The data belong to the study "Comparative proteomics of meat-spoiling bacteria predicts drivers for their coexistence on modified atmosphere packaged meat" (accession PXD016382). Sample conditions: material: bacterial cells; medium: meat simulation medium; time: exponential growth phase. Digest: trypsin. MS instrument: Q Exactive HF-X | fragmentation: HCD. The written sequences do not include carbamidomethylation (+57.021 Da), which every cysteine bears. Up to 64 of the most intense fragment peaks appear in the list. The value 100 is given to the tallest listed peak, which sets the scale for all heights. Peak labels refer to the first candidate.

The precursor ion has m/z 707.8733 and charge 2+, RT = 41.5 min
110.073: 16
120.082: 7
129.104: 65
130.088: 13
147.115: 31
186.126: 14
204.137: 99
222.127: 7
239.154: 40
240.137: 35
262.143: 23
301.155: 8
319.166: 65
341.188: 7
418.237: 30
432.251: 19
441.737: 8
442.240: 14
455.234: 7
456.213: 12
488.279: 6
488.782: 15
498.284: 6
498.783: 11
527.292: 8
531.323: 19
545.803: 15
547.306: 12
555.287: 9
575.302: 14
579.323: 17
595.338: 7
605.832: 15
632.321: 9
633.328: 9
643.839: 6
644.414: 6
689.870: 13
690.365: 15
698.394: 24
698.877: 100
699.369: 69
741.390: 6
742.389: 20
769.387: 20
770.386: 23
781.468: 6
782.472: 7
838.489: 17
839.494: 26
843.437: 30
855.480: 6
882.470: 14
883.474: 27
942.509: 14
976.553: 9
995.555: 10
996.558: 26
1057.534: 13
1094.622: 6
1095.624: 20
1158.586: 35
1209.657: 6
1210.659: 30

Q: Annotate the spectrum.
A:
  147.12 y1 +K
  262.14 y2 +D
  432.25 y4 +GI
  579.32 y5 +F
  742.39 y6 +Y
  843.44 y7 +T
  942.51 y8 +V
  1057.53 y9 +D
  1158.59 y10 +T
  643.84 y11 2+ +K
  129.10 y1-H2O
  130.09 y1-NH3
  239.15 b2-H2O
  240.14 b2-NH3
  341.19 b3-NH3
  455.23 b4-H2O
  456.21 b4-NH3
  555.29 b5-NH3
  120.08 imm(F)

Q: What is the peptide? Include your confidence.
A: QKTDVTYFGIDK
Conf.: probable

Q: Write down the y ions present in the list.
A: y1, y2, y4, y5, y6, y7, y8, y9, y10 and y11.

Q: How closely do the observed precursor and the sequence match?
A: Calc. m/z 707.8643, error +12.8 ppm.

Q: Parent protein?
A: Putative hemin transport system permease protein HrtB (BTBSAS_10223, A0A1D2KZ04, Brochothrix thermosphacta), residues 103 to 114.

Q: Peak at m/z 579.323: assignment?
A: For m/z 579.323, the assignment is y5: the last 5 residues (FGIDK), charge 1+.